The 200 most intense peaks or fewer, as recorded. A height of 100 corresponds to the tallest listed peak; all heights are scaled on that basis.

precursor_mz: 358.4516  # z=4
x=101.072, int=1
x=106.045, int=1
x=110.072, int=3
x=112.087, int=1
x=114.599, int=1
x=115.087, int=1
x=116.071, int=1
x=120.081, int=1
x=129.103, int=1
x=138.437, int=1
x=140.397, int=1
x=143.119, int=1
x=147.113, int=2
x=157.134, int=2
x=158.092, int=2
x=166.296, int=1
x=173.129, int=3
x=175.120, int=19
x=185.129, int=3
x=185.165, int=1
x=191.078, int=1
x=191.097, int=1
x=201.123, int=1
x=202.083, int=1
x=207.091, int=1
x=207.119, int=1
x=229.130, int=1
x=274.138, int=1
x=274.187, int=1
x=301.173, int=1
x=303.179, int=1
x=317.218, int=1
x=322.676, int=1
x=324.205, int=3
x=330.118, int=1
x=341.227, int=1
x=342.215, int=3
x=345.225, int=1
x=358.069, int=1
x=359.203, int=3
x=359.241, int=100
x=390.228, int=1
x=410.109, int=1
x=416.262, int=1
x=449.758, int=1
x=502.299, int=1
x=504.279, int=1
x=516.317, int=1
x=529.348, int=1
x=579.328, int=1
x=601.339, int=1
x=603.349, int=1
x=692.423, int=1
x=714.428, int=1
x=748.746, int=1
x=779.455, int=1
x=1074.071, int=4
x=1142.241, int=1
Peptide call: TVSNLHSPLHAVR
Confidence in the match: 99%
Next best: nothing close
Chemical formula: C62H103N21O18; Calculated monoisotopic mass: 1429.7790 Da; Matched intensity: 19%; Backbone bonds with an ion: 6 of 12; Species: Streptomyces rimosus; Observed mass: 1429.777 Da
Peak assignments: 110.07 (Imm-H), 112.09 (Imm-R-NH3), 158.09 (y1-NH3), 173.13 (a2), 175.12 (y1), 201.12 (b2), 202.08 (SN internal), 274.19 (y2), 345.23 (y3), 390.23 (y7²⁺), 449.76 (y8-H2O²⁺), 692.42 (y6), 779.46 (y7)

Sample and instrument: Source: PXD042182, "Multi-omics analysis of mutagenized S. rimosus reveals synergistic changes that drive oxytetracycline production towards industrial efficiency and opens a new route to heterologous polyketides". The sample is from Streptomyces rimosus subsp. rimosus. Sample details: material: cells. The digest was prepared with trypsin. For these measurements the instrument was Q Exactive HF. The peak lists were processed by MaxQuant, which moves fragments of known charge to their 1+ m/z.